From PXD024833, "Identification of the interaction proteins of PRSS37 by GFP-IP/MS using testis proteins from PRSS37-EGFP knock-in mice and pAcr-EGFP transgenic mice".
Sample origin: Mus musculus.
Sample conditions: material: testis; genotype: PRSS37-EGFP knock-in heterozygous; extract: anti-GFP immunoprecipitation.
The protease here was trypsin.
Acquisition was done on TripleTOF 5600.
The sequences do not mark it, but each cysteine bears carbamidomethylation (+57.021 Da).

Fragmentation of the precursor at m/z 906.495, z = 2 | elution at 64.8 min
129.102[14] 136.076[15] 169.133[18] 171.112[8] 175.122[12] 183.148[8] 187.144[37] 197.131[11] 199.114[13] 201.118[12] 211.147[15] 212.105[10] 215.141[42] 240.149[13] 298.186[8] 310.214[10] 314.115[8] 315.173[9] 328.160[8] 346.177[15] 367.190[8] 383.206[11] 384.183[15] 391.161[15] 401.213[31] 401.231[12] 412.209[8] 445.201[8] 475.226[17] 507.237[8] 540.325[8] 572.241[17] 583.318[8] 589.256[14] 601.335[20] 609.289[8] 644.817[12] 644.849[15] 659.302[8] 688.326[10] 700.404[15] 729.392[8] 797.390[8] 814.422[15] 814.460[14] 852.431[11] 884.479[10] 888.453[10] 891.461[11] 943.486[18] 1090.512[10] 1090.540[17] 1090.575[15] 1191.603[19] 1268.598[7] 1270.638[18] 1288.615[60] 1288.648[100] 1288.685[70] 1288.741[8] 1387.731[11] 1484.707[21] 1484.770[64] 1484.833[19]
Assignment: TLLPVPTFENVSIPER
Match probability: 0.99
Modifications: none | Monoisotopic mass: 1810.9829 Da | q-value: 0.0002 | Protein match: Large ribosomal subunit protein uL16m (Mrpl16, Q99N93) | Location: 32-47 | Measured neutral mass: 1810.975 Da | Residues the ladder does not order: T1-L2, E9-N10, S12-I13, P14-E15
What each peak is:
- y11, 1288.648
- y13, 1484.770
- b2, 215.141
- a2, 187.144
- y3, 401.213
- y5, 601.335
- y10, 1191.603
- y8, 943.486
- y11-H2O, 1270.638
- y9, 1090.540
- PTF internal, 346.177
- y3-NH3, 384.183
- y6, 700.404
- FEN internal, 391.161
- y1, 175.122
- y12, 1387.731
- b2-H2O, 197.131
- y3-H2O, 383.206
- b3-H2O, 310.214
- y5-H2O, 583.318